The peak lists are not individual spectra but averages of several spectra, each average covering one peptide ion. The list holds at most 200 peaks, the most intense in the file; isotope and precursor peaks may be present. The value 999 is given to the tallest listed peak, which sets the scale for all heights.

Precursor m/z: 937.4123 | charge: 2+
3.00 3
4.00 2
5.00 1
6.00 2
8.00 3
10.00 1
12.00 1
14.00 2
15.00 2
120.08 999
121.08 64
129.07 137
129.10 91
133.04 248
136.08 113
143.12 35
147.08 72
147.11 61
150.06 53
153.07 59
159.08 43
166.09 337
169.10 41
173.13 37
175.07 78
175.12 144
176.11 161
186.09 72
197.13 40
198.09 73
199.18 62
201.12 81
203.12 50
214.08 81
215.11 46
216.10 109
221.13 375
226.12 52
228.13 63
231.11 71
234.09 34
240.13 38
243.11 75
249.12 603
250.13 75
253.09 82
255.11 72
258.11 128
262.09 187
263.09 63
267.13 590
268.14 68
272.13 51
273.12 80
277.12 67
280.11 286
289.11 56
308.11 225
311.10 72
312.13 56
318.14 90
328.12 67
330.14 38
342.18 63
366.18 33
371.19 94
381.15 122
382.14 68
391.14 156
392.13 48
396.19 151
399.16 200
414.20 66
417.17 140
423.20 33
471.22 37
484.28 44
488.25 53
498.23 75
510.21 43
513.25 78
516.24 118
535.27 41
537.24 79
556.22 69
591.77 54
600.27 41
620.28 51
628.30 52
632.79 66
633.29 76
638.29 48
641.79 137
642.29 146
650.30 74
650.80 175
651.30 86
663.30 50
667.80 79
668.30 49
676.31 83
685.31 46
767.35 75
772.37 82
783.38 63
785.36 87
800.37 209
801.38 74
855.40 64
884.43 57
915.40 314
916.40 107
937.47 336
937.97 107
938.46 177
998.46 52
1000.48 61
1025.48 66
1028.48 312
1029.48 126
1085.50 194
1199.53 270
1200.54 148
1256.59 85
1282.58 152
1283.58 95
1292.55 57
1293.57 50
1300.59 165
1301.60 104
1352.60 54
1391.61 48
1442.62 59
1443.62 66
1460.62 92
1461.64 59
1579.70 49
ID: SSGGGAVFHDLGNTC[Carbamidomethyl]FTF (prob. 0.99)
Modifications: carbamidomethylation on C15
Elemental formula: C82H116N22O27S
Bond coverage: 13 of 17
Species: Escherichia coli
Stretches of unproven order: G5-A6, F8-H9
Peak labels:
120.08 imm F
121.08 imm F isotope
129.07 internal-GA
133.04 imm C(cam)
147.08 a2
166.09 y1
175.07 b2
186.09 internal-GGA
198.09 internal-NT-18
214.08 b3-18
216.10 internal-NT
228.13 internal-GAV
234.09 internal-TC[Carbamidomethyl]-28
243.11 internal-GGGA
249.12 y2-18
250.13 y2-18 isotope
253.09 internal-HD
255.11 internal-GNT-18
262.09 internal-TC[Carbamidomethyl]
263.09 internal-TC[Carbamidomethyl] isotope
267.13 y2
268.14 y2 isotope
273.12 internal-GNT
280.11 internal-C[Carbamidomethyl]F-28
289.11 b4
308.11 internal-C[Carbamidomethyl]F
328.12 b5-18
366.18 internal-HDL
396.19 y3-18
399.16 b6-18
414.20 y3
417.17 b6
423.20 internal-HDLG
488.25 a7
498.23 b7-18
510.21 internal-TC[Carbamidomethyl]FT
513.25 internal-FHDL
516.24 b7
556.22 y4-18
591.77 b13-17^2
600.27 b13^2
641.79 b14-18^2
642.29 b14-17^2
650.80 b14^2
651.30 b14^2 isotope
772.37 a9
800.37 b9
801.38 b9 isotope
915.40 b10
916.40 b10 isotope
1000.48 a11
1028.48 b11
1029.48 b11 isotope
1085.50 b12
1282.58 b14-18
1283.58 b14-18 isotope
1300.59 b14
1301.60 b14 isotope
1442.62 b15-18
1443.62 b15-18 isotope
1460.62 b15
1461.64 b15 isotope

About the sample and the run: Derived from Escherichia coli. The spectra were recorded with HCD fragmentation.